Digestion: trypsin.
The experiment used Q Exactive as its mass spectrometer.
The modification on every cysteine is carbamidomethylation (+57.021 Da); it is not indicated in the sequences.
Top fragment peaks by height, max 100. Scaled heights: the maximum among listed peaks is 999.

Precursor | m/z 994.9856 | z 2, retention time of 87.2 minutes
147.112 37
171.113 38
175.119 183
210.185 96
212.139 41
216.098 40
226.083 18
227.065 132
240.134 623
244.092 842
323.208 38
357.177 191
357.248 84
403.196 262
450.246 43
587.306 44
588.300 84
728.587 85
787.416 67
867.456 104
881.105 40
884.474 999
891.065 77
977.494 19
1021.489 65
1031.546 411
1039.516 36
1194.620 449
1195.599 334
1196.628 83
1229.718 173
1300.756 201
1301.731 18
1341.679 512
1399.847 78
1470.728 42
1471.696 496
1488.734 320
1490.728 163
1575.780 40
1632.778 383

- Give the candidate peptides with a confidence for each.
  DQIGSFFYFPSLHFQR
Confidence: 0.99

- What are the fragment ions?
  884.474 = y7 | 244.092 = b2 | 1341.679 = y10 | 1471.696 = y11-NH3 | 1194.620 = y9 | 1031.546 = y8 | 1632.778 = y13 | 1488.734 = y11 | 357.177 = b3 | 175.119 = y1 | 227.065 = b2-NH3 | 867.456 = y7-NH3 | 787.416 = y6 | 587.306 = y4 | 450.246 = y3 | 1470.728 = y11-H2O | 216.098 = a2 | 1575.780 = y12 | 171.113 = internal-IG | 226.083 = b2-H2O

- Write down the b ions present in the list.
  b2 and b3.

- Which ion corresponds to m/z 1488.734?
  Peak at m/z 1488.734, assigned y11: the last 11 residues (FFYFPSLHFQR), charge 1+.